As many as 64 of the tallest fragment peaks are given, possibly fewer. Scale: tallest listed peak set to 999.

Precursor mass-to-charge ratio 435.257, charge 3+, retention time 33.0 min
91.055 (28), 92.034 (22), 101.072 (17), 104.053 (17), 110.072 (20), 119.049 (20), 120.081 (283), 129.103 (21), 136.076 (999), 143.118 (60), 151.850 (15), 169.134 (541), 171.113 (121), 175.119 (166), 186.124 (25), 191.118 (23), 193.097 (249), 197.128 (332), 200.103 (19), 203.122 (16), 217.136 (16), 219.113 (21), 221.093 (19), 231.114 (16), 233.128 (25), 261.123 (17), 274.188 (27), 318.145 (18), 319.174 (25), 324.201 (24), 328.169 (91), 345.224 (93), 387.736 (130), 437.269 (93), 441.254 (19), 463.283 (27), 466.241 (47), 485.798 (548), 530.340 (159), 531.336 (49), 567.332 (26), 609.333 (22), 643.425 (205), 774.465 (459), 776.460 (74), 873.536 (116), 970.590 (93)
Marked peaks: 175.119 is y1 +R; 274.188 is y2 +V; 345.224 is y3 +A; 530.340 is y4 +K[Carbamidomethyl]; 643.425 is y5 +I; 774.465 is y6 +M; 387.736 is y6++; 873.536 is y7 +V; 437.269 is y7++; 970.590 is y8 +P; 485.798 is y8++; 324.201 is y8+++; 567.332 is y9++ +Y; 171.113 is b2 +IG; 143.118 is a2; 169.134 is PV-CO internal; 193.097 is GY-CO internal; 197.128 is PV internal; 203.122 is VM-CO internal; 221.093 is GY internal; 231.114 is VM internal; 233.128 is YP-CO internal; 261.123 is YP internal; 318.145 is GYP internal; 328.169 is PVM internal; 441.254 is PVMI internal; 104.053 is imm(M); 136.076 is imm(Y)
Suggested sequence: IGYPVMIK[Carbamidomethyl]AVR, probability 90%
Matched intensity: 86%
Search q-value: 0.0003
From protein: Methylcrotonoyl-CoA carboxylase subunit alpha, mitochondrial (MCCC1, Q96RQ3)
Observed mass: 1302.749 Da

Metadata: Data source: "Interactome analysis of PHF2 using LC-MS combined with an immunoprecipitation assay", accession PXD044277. The sample under study is from Homo sapiens. Sample details: strain: HepG2; material: cells; genotype: overexpression of Flag/SBP-tagged PHF2; extract: streptavidin affinity pull-down; treatment: bait: Flag/SBP-PHF2. Proteins were digested with trypsin. Fragmentation: HCD; instrument: Q Exactive.